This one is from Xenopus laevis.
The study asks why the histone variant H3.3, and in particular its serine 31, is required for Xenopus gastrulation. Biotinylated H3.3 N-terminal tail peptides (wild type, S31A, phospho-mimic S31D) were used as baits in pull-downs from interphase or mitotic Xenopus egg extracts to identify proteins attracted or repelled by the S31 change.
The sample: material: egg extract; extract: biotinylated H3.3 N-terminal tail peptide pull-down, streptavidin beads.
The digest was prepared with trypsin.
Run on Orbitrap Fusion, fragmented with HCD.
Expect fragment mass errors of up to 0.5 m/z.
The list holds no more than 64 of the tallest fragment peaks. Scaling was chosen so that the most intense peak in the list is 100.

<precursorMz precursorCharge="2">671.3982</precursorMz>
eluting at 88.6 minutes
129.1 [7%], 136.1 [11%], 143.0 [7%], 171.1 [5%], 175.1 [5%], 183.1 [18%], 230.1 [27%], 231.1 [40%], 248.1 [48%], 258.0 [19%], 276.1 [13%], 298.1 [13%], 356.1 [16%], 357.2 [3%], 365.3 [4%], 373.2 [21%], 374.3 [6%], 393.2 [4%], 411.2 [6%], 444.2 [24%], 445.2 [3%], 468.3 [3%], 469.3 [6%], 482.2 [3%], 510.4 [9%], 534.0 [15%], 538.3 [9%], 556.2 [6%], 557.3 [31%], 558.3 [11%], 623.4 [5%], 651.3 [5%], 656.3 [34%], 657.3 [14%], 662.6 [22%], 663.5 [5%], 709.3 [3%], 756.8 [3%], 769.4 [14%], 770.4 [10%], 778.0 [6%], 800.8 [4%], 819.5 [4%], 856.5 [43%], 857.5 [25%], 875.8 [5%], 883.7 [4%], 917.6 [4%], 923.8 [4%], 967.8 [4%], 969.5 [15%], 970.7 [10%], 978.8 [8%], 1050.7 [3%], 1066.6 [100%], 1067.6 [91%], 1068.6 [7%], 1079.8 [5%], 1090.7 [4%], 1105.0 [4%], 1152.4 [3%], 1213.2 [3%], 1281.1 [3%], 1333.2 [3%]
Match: QFPLSLVLAPTR
Confidence: 99%
Molecular formula: C63H104N16O16 | Residues the ladder does not order: Q1-F2, P3-L4, A9-T11
Annotated peaks: 175.1 [y1 +R]; 444.2 [y4 +APT]; 557.3 [y5 +L]; 656.3 [y6 +V]; 769.4 [y7 +L]; 856.5 [y8 +S]; 1066.6 [y10 +PL]; 534.0 [y10(2+)]; 356.1 [b3-NH3]; 468.3 [b4-H2O]; 469.3 [b4-NH3]; 556.2 [b5-NH3]; 248.1 [a2]; 258.0 [b2-H2O or y2-H2O]; 276.1 [y2 or b2]; 373.2 [y3 or b3]; 969.5 [y9 or b9]; 662.6 [parent-H2O(2+)]; 357.2 [b3-NH3 iso1]; 445.2 [y4 iso1]; 558.3 [y5 iso1]; 657.3 [y6 iso1]; 857.5 [y8 iso1]